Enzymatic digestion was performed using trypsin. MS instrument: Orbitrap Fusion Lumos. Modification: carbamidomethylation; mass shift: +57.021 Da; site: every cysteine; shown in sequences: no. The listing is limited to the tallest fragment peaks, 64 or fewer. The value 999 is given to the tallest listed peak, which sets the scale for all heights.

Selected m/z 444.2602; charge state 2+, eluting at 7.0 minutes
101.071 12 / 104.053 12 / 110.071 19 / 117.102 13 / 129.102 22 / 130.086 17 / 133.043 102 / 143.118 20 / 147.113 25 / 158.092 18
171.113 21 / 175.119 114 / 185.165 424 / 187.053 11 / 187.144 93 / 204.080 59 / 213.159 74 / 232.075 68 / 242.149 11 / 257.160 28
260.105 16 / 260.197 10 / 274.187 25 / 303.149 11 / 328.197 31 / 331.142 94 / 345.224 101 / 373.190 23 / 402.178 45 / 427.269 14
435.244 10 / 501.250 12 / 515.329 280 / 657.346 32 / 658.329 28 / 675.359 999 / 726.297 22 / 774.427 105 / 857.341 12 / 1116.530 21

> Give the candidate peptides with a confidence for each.
* LVCAVAVR | 0.99

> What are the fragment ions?
175.119 (y(1)), 274.187 (y(2)), 345.224 (y(3)), 515.329 (y(5)), 675.359 (y(6)), 774.427 (y(7)), 213.159 (b(2)), 373.190 (b(3)), 158.092 (y(1)-NH3), 257.160 (y(2)-NH3), 328.197 (y(3)-NH3), 427.269 (y(4)-NH3), 658.329 (y(6)-NH3), 185.165 (a(2)), 143.118 (internal AV-CO), 171.113 (internal AV), 204.080 (internal CA-CO), 232.075 (internal CA), 242.149 (internal AVA), 260.105 (internal VC), 331.142 (internal VCA), 402.178 (internal CAVA), 133.043 (immonium C(cam))

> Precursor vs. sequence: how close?
Taking 444.2602 as the calculated m/z, the error equals 0.0 ppm.

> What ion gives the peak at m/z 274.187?
m/z 274.187 is due to y(2), that is, the last 2 residues (VR), charge 1+.

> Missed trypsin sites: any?
No, none.

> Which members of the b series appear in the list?
b2 and b3.